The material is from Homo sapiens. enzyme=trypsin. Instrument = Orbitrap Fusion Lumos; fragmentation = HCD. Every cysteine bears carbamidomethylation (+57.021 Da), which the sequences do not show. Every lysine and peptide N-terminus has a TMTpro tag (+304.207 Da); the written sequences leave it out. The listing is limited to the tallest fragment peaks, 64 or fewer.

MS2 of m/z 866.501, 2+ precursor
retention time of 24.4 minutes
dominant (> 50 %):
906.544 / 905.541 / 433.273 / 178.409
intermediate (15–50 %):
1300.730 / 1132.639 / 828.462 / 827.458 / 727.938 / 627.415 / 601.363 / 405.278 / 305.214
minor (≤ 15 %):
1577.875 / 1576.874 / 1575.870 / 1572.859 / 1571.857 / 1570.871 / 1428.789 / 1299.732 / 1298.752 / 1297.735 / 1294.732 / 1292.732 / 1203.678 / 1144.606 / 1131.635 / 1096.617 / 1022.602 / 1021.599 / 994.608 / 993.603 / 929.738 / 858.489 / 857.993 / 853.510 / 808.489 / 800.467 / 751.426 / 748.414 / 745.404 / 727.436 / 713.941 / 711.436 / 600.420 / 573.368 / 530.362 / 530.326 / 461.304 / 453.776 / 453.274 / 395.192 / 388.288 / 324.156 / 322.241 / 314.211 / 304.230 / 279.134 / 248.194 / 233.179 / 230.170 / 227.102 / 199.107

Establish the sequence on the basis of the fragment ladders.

The precursor is at m/z 866.501, its charge is 2+, and its neutral mass is 1730.987 Da.

Series: y; read from: C-terminus; start: water plus a proton (19.018):
y2 279.134: +260.116 = possibly L/I + M(+15.99), or P + Y (order not shown)
y3 711.436: +432.302 = K(+304.21)
y4 808.489: +97.053 = P
y5 905.541: +97.052 = P
y7 1131.635: +226.094 = possibly E + P (order not shown)
y9 1299.732: +168.097 = possibly A + P (order not shown)
The gap from the last y ion to the whole peptide (MH+) is 432.26, which corresponds to Q with the terminal +304.21

b series, read from the N-terminus, beginning at a proton (1.007):
b1 433.273: +432.266 = Q with the terminal +304.21
b2 530.326: +97.053 = P
b3 601.363: +71.037 = A
b5 827.458: +226.095 = possibly E + P (order not shown)

Reading, N- to C-terminus: QPA<gap 226.095>PPK<gap 260.116> (unresolved stretches are given as masses).

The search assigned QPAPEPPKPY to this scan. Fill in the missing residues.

PE accounts for the 226.095 gap (calc. 226.095).
PY accounts for the 260.116 gap (calc. 260.116).
The whole peptide comes to 1730.985 Da, against 1730.987 measured.

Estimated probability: 0.99
Assignments: y2 = 279.134; tag ion = 305.214; int(PEP) = 324.156; int(PAPE) = 395.192; a1 = 405.278; b1 = 433.273; y5^2 = 453.274; b2 = 530.326; a3 = 573.368; b3 = 601.363; int(PPK) = 627.415; y3 = 711.436; b8^2 = 727.436; y4 = 808.489; b5 = 827.458; b5 13C = 828.462; int(PEPPK) = 853.510; precursor-NH3^2 = 857.993; precursor-NH3^2 13C = 858.489; y5 = 905.541; y5 13C = 906.544; y7 = 1131.635; y9 = 1299.732